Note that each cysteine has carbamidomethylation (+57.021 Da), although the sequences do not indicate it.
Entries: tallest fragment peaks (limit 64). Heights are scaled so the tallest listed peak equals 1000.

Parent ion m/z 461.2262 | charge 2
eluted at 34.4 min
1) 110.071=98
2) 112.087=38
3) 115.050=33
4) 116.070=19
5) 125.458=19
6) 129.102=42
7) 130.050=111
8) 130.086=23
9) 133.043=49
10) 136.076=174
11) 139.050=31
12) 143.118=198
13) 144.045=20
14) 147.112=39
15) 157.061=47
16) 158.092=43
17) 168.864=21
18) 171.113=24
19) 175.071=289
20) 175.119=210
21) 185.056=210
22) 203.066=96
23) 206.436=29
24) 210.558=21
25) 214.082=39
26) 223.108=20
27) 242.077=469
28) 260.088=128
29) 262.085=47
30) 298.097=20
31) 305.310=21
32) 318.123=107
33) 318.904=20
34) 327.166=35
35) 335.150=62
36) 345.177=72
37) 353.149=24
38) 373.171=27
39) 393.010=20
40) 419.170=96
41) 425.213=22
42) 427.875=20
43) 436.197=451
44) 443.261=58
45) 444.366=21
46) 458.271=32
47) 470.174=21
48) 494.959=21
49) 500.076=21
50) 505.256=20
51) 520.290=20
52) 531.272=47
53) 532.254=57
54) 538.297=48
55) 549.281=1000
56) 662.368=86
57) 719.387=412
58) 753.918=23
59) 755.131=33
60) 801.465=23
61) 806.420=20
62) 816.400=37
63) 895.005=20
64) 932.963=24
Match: DSGIITCR, 99%
PTMs: only the fixed ones
Chemical formula: C36H64N12O14S
Intensity explained: 75%
Protein: Titin (TTN, Q8WZ42)
Measured neutral mass: 920.438 Da
Order not fixed by the main ion series: none
Peak annotations: 175.119 [y1] | 335.150 [y2] | 436.197 [y3] | 549.281 [y4] | 662.368 [y5] | 719.387 [y6] | 806.420 [y7] | 203.066 [b2] | 260.088 [b3] | 373.171 [b4] | 158.092 [y1-17] | 318.123 [y2-17] | 419.170 [y3-17] | 531.272 [y4-18] | 532.254 [y4-17] | 185.056 [b2-18] | 242.077 [b3-18] | 175.071 [a2] | 345.177 [a4] | 143.118 [GI-28 internal] | 171.113 [GI internal] | 262.085 [TC internal] | 112.087 [imm R-17] | 133.043 [imm C(cam)]

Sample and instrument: This one is from Homo sapiens. Experimental condition: clinical group: histologically normal; time: adult; material: heart; extract: basic reversed-phase peptide fractionation; method: basic reversed-phase fractionation, LTQ Orbitrap Elite; fraction: 12. Protease: trypsin. Fragment ions were generated by HCD.